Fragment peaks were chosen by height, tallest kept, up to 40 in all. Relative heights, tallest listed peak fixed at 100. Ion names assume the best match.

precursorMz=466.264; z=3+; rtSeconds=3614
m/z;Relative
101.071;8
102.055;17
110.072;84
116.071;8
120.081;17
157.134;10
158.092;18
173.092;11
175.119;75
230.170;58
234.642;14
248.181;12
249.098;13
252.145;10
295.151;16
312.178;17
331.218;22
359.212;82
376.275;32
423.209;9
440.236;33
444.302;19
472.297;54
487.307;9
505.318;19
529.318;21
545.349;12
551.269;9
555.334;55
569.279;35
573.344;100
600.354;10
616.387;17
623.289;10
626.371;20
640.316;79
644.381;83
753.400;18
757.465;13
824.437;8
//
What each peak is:
175.119: y1
312.178: y2
440.236: y3
569.279: y4
640.316: y5
753.400: y6
824.437: y7
359.212: b1
472.297: b2
573.344: b3
644.381: b4
757.465: b5
158.092: y1-NH3
295.151: y2-NH3
423.209: y3-NH3
551.269: y4-H2O
623.289: y5-NH3
555.334: b3-H2O
626.371: b4-H2O
331.218: a1
444.302: a2
545.349: a3
616.387: a4
173.092: internal TA
101.071: imm(Q)
102.055: imm(E)
110.072: imm(H)
230.170: cleaved tag
Hits:
1. (tmt)-ELTALAEQHR (99%)
Mods: a TMT 6/10/11-plex tag on the N-terminus
Elemental formula: C57[13C]4H102N17[15N]O19
Explained intensity: 85%
Bonds covered: 9 of 9
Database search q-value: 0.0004
Protein: Golgin subfamily A member 4 (Golga4, Q91VW5)
Position in protein: 624-633
Protein's organism: Mus musculus
Observed mass: 1395.770 Da
Residues the ladder does not order: none

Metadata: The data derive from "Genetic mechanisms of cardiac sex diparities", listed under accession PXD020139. The biological material was derived from Mus musculus. Conditions of this sample: material: heart; mixed conditions: sexes and strains or genotypes in one TMT set; fraction: 3. Digested with trypsin. Data were collected with HCD fragmentation on Q Exactive HF.